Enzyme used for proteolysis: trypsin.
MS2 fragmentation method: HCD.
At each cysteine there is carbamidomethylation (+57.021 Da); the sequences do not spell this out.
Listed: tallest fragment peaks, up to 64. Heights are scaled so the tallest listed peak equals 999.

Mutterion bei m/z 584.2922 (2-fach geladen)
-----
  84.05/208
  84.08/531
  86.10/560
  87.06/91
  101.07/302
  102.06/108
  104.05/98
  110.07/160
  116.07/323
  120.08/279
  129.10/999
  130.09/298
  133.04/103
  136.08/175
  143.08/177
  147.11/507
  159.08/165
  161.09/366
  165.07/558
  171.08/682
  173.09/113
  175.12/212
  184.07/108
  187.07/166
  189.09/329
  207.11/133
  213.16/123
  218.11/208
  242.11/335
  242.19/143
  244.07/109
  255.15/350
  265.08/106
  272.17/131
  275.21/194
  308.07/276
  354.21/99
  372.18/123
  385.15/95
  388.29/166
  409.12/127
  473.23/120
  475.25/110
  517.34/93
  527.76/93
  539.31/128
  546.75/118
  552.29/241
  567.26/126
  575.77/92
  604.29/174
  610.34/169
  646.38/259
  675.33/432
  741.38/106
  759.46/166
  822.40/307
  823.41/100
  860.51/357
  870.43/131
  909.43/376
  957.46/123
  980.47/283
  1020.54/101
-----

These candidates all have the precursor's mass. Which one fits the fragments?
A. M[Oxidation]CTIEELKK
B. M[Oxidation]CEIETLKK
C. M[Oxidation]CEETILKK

A, sequence M[Oxidation]CTIEELKK.

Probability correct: 0.99
What each peak is: 84.05 = imm. E-H2O, 84.08 = imm. K-NH3, 86.10 = imm. L/I, 102.06 = imm. E, 104.05 = imm. M, 129.10 = y1-H2O, 130.09 = y1-NH3, 133.04 = imm. C(cam), 147.11 = y1, 244.07 = b2-CH4SO, 275.21 = y2, 308.07 = b2, 372.18 = internal IEE, 388.29 = y3, 409.12 = b3, 473.23 = internal TIEE, 517.34 = y4, 552.29 = parent-CH4SO 2+, 575.77 = parent-NH3 2+, 646.38 = y5, 759.46 = y6, 860.51 = y7, 1020.54 = y8